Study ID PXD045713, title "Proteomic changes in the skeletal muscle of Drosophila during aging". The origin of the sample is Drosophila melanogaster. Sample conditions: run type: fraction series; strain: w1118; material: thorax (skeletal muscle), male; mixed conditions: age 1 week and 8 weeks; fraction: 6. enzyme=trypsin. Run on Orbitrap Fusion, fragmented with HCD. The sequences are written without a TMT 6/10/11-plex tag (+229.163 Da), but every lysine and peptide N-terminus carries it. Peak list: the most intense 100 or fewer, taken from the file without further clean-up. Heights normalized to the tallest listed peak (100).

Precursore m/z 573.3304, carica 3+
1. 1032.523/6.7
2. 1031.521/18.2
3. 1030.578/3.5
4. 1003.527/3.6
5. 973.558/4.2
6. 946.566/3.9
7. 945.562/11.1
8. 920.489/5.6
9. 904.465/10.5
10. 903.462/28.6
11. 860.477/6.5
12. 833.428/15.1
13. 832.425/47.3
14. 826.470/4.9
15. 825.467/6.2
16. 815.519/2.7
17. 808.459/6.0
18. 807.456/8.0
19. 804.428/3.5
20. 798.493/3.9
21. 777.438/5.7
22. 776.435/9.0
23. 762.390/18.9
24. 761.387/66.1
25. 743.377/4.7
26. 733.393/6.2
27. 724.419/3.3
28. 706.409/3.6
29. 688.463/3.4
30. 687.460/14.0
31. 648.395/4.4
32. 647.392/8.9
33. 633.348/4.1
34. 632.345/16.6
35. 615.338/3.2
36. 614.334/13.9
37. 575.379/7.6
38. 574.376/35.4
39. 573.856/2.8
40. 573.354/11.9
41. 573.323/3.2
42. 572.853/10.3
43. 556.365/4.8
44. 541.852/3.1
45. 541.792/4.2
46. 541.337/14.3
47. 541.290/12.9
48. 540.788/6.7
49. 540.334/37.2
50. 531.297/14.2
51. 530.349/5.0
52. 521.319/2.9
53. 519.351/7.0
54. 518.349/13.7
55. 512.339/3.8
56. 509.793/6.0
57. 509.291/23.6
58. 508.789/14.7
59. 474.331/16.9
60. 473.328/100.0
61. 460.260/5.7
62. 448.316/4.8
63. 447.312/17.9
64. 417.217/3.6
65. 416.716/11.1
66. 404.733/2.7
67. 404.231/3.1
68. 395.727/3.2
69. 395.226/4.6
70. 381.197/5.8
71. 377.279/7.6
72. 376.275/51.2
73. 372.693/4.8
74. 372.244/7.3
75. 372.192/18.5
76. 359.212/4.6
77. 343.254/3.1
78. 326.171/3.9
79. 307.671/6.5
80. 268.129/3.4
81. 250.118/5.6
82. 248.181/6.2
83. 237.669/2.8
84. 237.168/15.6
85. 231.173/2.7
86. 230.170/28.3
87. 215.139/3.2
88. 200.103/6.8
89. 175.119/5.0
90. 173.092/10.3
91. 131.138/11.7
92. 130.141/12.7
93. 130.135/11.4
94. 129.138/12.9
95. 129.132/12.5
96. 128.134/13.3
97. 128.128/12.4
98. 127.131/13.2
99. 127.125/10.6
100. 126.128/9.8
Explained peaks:
- y1 +K, 376.275
- y2 +P, 473.328
- y2 2+, 237.168
- y4 +IT, 687.460
- y5 +Q, 815.519
- b1 +E, 359.212
- b2 +T, 460.260
- b3 +A, 531.297
- b4 +T, 632.345
- b5 +E, 761.387
- b6 +A, 832.425
- b7 +A, 903.462
- b8 +Q, 1031.521
- y3-H2O, 556.365
- y5-NH3, 798.493
- b4-H2O, 614.334
- b5-H2O, 743.377
- a5, 733.393
- a6, 804.428
- a8, 1003.527
- int(TA), 173.092
- int(AQ), 200.103
- int(IT), 215.139
- cleaved tag, 230.170
- reporter ion, 126.128
- reporter ion, 127.125
- reporter ion, 127.131
- reporter ion, 128.128
- reporter ion, 128.134
- reporter ion, 129.132
- reporter ion, 129.138
- reporter ion, 130.135
- reporter ion, 130.141
- reporter ion, 131.138
- cleaved tag M+1, 231.173
- y2 2+ M+1, 237.669
- y1 M+1, 377.279
- y2 M+1, 474.331
- b4-H2O M+1, 615.338
- b4 M+1, 633.348
- y4 M+1, 688.463
- b5 M+1, 762.390
- b6 M+1, 833.428
- b7 M+1, 904.465
- b8 M+1, 1032.523
Possible peptides: {"ETATEAAQITPK": "99%"}
Modifications: only the fixed ones
Monoisotopic mass: 1716.9664 Da
Explained intensity: 61%
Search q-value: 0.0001
Protein match: Short stop, isoform H (shot, A1Z9J3)
Location: 3145-3156
Protein's organism: Drosophila melanogaster
Observed mass: 1716.969 Da
Order not fixed by the main ion series: I9-T10